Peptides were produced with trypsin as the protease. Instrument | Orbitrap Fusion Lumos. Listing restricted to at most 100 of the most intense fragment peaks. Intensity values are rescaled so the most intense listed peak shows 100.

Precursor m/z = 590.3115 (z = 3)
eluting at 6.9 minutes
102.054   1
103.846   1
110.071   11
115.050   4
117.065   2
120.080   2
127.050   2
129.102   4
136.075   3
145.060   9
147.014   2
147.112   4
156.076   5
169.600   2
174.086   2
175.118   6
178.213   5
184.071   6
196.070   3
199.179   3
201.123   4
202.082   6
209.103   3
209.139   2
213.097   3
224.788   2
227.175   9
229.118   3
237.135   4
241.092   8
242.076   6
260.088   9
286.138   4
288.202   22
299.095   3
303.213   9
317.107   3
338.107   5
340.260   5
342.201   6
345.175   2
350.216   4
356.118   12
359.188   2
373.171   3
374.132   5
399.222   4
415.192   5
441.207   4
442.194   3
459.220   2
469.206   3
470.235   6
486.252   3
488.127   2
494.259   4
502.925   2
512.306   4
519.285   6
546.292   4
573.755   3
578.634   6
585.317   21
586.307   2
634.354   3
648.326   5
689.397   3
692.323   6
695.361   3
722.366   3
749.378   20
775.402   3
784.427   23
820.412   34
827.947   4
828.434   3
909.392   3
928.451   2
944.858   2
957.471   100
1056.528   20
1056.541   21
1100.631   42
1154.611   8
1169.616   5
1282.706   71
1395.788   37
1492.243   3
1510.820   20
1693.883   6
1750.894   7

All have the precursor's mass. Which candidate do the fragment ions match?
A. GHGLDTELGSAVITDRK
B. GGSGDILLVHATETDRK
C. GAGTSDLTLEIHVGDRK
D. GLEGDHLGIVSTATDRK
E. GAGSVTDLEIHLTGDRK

B, which is GGSGDILLVHATETDRK. Matched b and y ions: 3 for A, 18 for B, 2 for C, 3 for D and 3 for E.

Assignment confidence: 99%
Labelled peaks: 957.471 (y8) | 1282.706 (y11) | 1395.788 (y12) | 820.412 (y7) | 784.427 (y14++) | 1056.541 (y9) | 585.317 (y10++) | 749.378 (y6) | 1510.820 (y13) | 356.118 (b5-H2O) | 110.071 (immonium H) | 227.175 (int. IL) | 260.088 (int. SGD) | 145.060 (int. GS) | 303.213 (y2) | 241.092 (b4-H2O) | 470.235 (y8-H2O++) | 519.285 (y4) | 1693.883 (y16-H2O) | 184.071 (b3-H2O) | 202.082 (b3) | 342.201 (int. DIL) | 242.076 (int. SGD-H2O) | 648.326 (y5) | 1169.616 (y10) | 374.132 (b5) | 340.260 (int. ILL) | 147.112 (y1) | 129.102 (y1-H2O) | 115.050 (b2) | 827.947 (y15++) | 237.135 (int. VH) | 350.216 (int. LVH) | 201.123 (int. DI-CO) | 399.222 (int. GDIL) | 286.138 (int. GDI) | 689.397 (y12-H2O++) | 209.103 (int. HA) | 229.118 (int. DI) | 695.361 (b8-H2O) | 469.206 (b6-H2O) | 373.171 (int. SGDI) | 199.179 (int. IL-CO) | 317.107 (int. GSGD) | 174.086 (a3) | 209.139 (int. VH-CO) | 117.065 (int. GS-CO) | 127.050 (int. GS-H2O) | 102.054 (immonium E)